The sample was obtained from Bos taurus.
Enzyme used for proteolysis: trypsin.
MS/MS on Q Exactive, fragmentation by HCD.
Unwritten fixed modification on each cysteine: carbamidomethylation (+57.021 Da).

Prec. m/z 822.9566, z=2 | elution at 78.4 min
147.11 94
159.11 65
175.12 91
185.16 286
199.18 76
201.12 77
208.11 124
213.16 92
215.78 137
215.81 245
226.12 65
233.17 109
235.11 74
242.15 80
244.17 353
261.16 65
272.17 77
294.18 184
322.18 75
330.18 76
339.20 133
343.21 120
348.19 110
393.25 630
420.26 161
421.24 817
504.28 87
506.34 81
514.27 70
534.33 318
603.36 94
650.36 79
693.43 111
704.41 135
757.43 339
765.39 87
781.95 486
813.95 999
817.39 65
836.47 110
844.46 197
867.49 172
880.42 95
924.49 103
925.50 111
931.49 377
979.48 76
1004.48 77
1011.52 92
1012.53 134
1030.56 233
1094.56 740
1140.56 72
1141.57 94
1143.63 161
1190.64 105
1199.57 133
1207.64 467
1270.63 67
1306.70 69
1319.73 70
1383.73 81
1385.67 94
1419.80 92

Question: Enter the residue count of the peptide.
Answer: The peptide is 15 residues long.

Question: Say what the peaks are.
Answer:
- 147.11: y1
- 185.16: int(LV-CO)
- 208.11: b2-H2O
- 213.16: int(LV)
- 226.12: b2
- 244.17: y2
- 322.18: b3-NH3
- 339.20: b3
- 420.26: b4-H2O
- 421.24: b4-NH3
- 504.28: y4
- 514.27: int(PGVM[+15.9949]L)
- 534.33: b5-NH3
- 603.36: y5
- 693.43: y7-CH4SO
- 757.43: y7
- 813.95: parent-H2O^2
- 844.46: y8
- 931.49: y9
- 1030.56: y10-CH4SO
- 1094.56: y10
- 1143.63: y11-CH4SO
- 1207.64: y11
- 1306.70: y12
- 1383.73: b13-H2O
- 1419.80: y13

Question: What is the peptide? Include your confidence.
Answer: QPLVIYSSPGVM[+15.9949]LPK - very high

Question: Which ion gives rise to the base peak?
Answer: It is parent-H2O^2 at m/z 813.95: the whole peptide after loss of water.

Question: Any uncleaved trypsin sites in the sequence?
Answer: No site was missed.

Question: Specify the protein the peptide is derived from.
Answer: Carnitine O-acetyltransferase (CRAT, Q08DN5), residues 112 to 126.